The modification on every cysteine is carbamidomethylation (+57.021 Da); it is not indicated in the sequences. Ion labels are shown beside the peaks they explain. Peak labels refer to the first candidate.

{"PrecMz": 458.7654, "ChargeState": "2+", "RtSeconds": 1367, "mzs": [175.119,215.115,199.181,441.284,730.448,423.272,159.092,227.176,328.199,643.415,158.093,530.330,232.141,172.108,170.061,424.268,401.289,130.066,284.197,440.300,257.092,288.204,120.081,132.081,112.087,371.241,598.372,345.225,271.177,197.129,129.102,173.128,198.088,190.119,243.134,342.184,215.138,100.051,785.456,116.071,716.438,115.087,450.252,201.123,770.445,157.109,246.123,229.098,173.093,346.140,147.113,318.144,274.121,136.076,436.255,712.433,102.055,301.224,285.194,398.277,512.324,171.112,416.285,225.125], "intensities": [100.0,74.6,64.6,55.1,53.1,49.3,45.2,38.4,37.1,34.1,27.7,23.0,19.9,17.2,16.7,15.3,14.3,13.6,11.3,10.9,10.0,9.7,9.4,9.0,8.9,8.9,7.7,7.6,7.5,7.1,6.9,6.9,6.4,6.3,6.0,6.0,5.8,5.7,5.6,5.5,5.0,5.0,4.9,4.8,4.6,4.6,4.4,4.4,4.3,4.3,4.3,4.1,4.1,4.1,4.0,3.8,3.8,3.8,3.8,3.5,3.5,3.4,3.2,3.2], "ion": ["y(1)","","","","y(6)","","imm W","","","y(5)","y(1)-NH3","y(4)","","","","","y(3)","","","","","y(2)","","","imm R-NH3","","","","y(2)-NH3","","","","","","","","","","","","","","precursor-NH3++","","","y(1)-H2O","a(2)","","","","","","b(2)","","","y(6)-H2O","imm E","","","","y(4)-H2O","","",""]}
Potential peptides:
1. WSLELLR, tentative
2. WSIEIIR, tentative
Leucine and isoleucine cannot be told apart here.

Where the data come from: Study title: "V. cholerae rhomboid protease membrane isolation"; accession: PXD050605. The sample originates from Vibrio cholerae O1 biovar El Tor str. N16961. Sample conditions: strain: N16961; material: membrane fraction; fraction: gel band 10. The proteins underwent trypsin digestion. Instrument = Orbitrap Fusion Lumos.